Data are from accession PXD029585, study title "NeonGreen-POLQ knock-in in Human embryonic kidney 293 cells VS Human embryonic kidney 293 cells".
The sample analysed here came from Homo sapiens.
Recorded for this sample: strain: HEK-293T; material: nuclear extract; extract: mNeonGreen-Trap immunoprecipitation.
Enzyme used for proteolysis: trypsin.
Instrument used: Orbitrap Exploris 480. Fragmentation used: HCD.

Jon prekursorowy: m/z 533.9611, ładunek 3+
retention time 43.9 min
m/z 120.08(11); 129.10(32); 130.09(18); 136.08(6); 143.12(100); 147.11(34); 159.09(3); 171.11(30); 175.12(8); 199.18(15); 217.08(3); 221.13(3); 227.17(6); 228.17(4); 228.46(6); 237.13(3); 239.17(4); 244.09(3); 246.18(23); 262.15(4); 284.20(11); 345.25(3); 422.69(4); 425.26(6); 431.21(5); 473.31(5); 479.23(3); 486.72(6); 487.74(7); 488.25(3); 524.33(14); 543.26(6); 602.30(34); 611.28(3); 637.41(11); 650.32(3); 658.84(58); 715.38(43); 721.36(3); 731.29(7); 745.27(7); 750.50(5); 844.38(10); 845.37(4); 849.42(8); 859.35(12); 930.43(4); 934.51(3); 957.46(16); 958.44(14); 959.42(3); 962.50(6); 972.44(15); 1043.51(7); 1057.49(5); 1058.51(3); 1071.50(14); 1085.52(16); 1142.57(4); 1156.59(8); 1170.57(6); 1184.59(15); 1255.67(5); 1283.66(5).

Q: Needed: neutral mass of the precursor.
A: 1598.861 Da. Working: subtract the proton mass 1.00728 from the m/z, then multiply by 3.

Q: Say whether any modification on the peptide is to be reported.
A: Negative.

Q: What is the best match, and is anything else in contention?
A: GLLLSRENEDQVVK (prob. 0.99)

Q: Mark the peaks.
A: 147.11 (y(1)), 246.18 (y(2)), 345.25 (y(3)), 473.31 (y(4)), 602.30 (y(10)^2), 658.84 (y(11)^2), 715.38 (y(12)^2), 171.11 (b(2)), 284.20 (b(3)), 129.10 (y(1)-18), 130.09 (y(1)-17), 228.17 (y(2)-18), 143.12 (a(2)), 199.18 (int. LL-28), 227.17 (int. LL), 244.09 (int. EN)

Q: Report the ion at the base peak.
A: Peak m/z 143.12 -> a(2): the first 2 residues (GL), charge 1+, minus CO.

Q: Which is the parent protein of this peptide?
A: 2-hydroxyacyl-CoA lyase 2 (ILVBL, A1L0T0), residues 586 to 599.

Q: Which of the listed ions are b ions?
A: b2 and b3.

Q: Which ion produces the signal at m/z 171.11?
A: The peak at m/z 171.11 is b(2): the first 2 residues (GL), charge 1+.